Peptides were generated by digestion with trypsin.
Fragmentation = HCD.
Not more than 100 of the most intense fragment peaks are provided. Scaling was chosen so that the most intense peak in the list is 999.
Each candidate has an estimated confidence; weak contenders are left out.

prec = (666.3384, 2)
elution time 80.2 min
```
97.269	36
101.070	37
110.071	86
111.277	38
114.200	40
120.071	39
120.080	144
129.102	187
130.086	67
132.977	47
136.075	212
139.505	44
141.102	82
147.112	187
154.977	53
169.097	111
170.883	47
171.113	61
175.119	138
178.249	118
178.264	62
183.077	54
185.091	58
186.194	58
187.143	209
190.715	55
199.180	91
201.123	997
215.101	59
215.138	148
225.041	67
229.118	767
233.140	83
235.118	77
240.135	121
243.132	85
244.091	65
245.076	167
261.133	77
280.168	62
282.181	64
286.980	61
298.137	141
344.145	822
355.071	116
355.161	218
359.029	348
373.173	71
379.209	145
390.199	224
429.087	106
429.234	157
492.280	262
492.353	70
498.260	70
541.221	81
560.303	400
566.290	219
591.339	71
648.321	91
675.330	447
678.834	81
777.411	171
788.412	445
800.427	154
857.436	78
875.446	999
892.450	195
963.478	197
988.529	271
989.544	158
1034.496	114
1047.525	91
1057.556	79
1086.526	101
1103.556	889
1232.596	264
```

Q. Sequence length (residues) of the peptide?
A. A total of 12 residues.

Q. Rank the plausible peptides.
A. VEDLSLDGLNEK 0.99

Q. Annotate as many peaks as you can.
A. 129.102 y1-H2O; 130.086 y1-NH3; 147.112 y1; 171.113 int(GL); 201.123 a2; 229.118 b2; 244.091 int(NE); 245.076 int(ED); 344.145 b3; 373.173 y3-NH3; 390.199 y3; 429.234 int(DLSL); 560.303 y5; 675.330 y6; 788.412 y7; 857.436 y8-H2O; 875.446 y8; 988.529 y9; 1086.526 y10-NH3; 1103.556 y10; 1232.596 y11

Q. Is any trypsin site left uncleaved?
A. No missed cleavages.

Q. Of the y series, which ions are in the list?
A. y1, y3, y5, y6, y7, y8, y9, y10 and y11.

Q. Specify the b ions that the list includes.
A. b2 and b3.

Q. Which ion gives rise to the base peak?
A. The m/z 875.446 peak is y8, meaning the last 8 residues (SLDGLNEK), charge 1+.